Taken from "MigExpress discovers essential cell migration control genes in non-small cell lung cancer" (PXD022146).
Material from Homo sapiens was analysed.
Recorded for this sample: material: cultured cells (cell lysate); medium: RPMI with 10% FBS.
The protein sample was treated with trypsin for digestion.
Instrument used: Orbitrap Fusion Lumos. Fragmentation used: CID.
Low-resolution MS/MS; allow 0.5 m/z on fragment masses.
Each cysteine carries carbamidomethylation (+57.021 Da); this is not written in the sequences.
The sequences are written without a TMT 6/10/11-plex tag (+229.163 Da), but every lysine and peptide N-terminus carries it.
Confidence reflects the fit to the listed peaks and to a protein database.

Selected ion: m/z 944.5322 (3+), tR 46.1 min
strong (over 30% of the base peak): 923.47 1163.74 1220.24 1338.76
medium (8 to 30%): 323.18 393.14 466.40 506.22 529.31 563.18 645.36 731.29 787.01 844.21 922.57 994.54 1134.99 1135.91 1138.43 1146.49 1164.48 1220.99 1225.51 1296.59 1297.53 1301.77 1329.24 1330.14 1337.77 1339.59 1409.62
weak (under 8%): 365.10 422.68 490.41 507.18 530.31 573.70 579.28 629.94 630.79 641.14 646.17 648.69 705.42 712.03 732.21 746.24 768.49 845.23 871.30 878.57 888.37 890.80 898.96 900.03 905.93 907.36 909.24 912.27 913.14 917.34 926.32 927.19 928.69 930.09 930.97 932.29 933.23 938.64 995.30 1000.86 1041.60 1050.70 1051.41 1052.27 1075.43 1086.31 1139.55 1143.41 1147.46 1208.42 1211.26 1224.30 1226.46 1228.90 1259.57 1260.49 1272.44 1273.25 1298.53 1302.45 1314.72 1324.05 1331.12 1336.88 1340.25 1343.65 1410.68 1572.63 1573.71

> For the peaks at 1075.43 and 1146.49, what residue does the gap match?
That is a gap of 71.06, so it matches alanine (A) (residue mass 71.04).

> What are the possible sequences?
* YLGPAISSGAIYLASSYQDKLR: near certain

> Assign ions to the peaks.
1163.74 y20(2+), 1220.24 y21(2+), 1134.99 y19(2+), 1146.49 b10, 1296.59 y9, 323.18 y3(2+), 1329.24 b21(2+), 563.18 b3, 731.29 b5, 1225.51 y8, 393.14 b1, 787.01 y11(2+), 994.54 y16(2+), 506.22 b2, 1297.53 y9 isotope, 1138.43 y7, 466.40 b7(2+), 1409.62 y10, 645.36 y3, 1572.63 y11, 1226.46 y8 isotope, 1259.57 b11, 1573.71 y11 isotope, 1147.46 b10 isotope, 907.36 y14(2+), 365.10 a1, 888.37 y5, 646.17 y3 isotope, 1410.68 y10 isotope, 1260.49 b11 isotope, 732.21 b5 isotope, 1139.55 y7 isotope, 507.18 b2 isotope, 1075.43 b9

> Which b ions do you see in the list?
b1, b2, b3, b5, b7, b9, b10, b11 and b21.

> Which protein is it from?
Citron Rho-interacting kinase (CIT, O14578), residues 1873 to 1894.

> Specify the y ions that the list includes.
y3, y5, y7, y8, y9, y10, y11, y14, y16, y19, y20 and y21.